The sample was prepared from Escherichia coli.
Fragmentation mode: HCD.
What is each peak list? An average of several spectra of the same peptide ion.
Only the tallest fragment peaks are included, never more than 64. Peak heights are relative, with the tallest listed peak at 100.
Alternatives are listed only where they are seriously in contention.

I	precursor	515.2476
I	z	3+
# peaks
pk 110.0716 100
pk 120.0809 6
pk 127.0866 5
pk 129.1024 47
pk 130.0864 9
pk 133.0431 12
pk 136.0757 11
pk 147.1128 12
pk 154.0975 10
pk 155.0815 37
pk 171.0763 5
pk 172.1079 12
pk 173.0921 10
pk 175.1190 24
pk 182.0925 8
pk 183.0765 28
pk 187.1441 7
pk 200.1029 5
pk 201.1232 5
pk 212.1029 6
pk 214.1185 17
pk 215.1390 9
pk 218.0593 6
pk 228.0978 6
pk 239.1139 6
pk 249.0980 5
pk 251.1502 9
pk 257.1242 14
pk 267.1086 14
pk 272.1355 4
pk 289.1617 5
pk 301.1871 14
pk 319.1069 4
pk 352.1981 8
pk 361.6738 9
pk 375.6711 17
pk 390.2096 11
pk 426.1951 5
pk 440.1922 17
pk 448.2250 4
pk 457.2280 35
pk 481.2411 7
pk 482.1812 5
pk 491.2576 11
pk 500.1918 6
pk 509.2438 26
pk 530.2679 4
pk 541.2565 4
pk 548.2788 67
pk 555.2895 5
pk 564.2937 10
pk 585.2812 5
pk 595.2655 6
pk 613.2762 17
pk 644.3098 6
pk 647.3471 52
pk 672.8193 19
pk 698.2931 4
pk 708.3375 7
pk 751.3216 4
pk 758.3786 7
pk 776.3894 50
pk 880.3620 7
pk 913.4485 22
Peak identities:
mz,ion
110.07,immonium H
133.04,immonium C(cam)
172.11,a2
175.12,y1
182.09,b2-H2O
183.08,b2-NH3
187.14,int. TL-CO
200.10,b2
215.14,int. TL
218.06,int. GC(cam)
239.11,b3-H2O
249.10,int. HE-H2O
251.15,int. LH
257.12,b3
267.11,int. HE
272.14,y2-NH3
289.16,y2
319.11,int. GC(cam)T
352.20,int. TLH
375.67,b7-H2O++
390.21,y3
440.19,b8-H2O++
448.23,y8-H2O++
457.23,y8++
481.24,int. TLHE
491.26,y4
500.19,b5-H2O
509.24,p-H2O+++
530.27,y5-H2O
548.28,y5
555.29,y10-H2O++
564.29,y10++
613.28,b6-H2O
644.31,y11++
647.35,y6
672.82,y12++
708.34,y13++
751.32,b7-NH3
758.38,y7-H2O
776.39,y7
880.36,b8-NH3
913.45,y8
Likeliest peptide: QAGC(cam)TLHEVGTTNR
Estimated confidence: 99%
Close rivals: none
PTMs: carbamidomethylation on C4
Bonds covered: 12 of 13
Protein match: L-seryl-tRNA(Sec) selenium transferase (selA, P0A821)
Location: 192-205
Taxon: Escherichia coli
Residues whose order the peaks leave open: T5-L6